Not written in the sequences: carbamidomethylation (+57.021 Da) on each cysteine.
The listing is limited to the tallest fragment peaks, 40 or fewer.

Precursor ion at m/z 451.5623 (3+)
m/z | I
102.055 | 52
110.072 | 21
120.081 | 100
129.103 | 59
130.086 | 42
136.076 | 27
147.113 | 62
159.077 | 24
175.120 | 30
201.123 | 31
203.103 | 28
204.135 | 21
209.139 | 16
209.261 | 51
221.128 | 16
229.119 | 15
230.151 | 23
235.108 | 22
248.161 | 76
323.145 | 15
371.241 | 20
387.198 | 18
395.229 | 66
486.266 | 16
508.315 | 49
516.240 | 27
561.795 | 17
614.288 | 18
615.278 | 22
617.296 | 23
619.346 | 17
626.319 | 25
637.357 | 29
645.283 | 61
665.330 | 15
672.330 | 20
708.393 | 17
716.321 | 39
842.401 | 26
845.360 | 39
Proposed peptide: TEREEAELFTK
Conf.: high, 99%
Theoretical neutral mass: 1351.6620 Da; Precursor mass error: +2.3 ppm; Explained intensity: 66%; From protein: Pyrophosphate--fructose 6-phosphate 1-phosphotransferase (TGGT1_226960, A0A125YKV5); Residues: 744-754; Measured neutral mass: 1351.665 Da; Stretches of unproven order: none
Fragment annotation: 102.06 [Imm-E], 120.08 [Imm-F], 129.10 [y1-H2O], 130.09 [y1-NH3], 147.11 [y1], 203.10 [a2], 230.15 [y2-H2O], 248.16 [y2], 323.15 [b5++], 387.20 [b3], 395.23 [y3], 508.32 [y4], 516.24 [b4], 561.80 [y9++], 619.35 [y5-H2O], 626.32 [y10++], 637.36 [y5], 645.28 [b5], 708.39 [y6], 716.32 [b6], 845.36 [b7]

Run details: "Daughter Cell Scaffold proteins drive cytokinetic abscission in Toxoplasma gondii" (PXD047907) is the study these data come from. The sample under study is from Toxoplasma gondii GT1. Recorded for this sample: material: tachyzoites. Proteolysis was carried out with trypsin. Instrument used: Q Exactive.